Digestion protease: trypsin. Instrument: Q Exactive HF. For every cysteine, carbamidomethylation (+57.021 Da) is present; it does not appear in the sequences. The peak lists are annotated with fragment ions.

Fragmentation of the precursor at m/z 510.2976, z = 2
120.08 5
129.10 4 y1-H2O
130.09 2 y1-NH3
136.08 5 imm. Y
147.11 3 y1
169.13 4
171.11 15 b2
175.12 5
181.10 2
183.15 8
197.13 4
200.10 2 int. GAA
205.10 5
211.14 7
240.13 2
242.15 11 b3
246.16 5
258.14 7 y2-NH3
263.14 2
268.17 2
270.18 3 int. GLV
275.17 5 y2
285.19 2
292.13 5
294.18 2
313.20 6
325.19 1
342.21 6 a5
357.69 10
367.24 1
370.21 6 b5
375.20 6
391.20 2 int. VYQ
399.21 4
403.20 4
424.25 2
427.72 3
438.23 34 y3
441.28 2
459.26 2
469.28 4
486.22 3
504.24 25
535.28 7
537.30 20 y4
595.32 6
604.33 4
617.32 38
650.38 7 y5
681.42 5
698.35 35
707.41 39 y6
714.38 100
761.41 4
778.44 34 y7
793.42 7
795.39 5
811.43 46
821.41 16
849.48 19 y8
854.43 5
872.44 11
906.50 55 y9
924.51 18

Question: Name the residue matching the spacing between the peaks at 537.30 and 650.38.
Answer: Taking the difference yields 113.08, in agreement with leucine or isoleucine (L/I), residue mass 113.08.

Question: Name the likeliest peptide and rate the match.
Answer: LGAAGLVYQK, high

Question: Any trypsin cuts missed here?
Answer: No, none.

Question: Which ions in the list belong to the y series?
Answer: y1, y2, y3, y4, y5, y6, y7, y8 and y9.

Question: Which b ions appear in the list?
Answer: b2, b3 and b5.

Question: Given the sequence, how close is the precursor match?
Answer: The m/z calculates to 510.2978, so the error is -0.5 ppm.